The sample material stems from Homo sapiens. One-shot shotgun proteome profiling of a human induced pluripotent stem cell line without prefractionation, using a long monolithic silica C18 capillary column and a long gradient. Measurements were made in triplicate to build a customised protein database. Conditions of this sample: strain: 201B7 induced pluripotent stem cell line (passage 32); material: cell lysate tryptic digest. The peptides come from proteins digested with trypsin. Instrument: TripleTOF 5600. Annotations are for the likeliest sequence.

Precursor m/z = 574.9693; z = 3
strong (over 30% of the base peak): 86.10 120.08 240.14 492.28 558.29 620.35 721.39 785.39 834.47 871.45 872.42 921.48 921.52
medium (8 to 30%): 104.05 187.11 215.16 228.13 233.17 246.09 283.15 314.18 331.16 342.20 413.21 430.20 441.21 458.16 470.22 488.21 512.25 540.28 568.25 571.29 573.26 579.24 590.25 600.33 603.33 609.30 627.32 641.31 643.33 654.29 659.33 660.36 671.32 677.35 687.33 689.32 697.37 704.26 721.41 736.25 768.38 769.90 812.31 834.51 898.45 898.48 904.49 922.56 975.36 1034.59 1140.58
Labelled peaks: 492.28 y4 | 620.35 y5 +Q | 721.39 y6 +T | 834.47 y7 +L | 921.52 y8 +S | 1034.59 y9 +L | 187.11 b2 +VS | 331.16 b4 +GS | 558.29 b6 +IN | 689.32 b7 +M | 603.33 y5-NH3 | 904.49 y8-NH3 | 540.28 b6-H2O | 671.32 b7-H2O | 785.39 b8-NH3 | 871.45 b9-H2O | 872.42 b9-NH3 | 246.09 internal-NM | 86.10 Imm-L/I | 104.05 Imm-M | 120.08 Imm-F
Peptide call: VSGSINMLSLTQGLFR
Conf.: 0.99
Explained intensity: 46% | Backbone bonds with an ion: 9 of 15 | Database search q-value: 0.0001 | Protein match: Small ribosomal subunit protein uS5m (MRPS5, P82675) | Location: 336-351 | Organism: Homo sapiens | Residues whose order the peaks leave open: V1-S2, G3-S4, I5-N6, G13-R16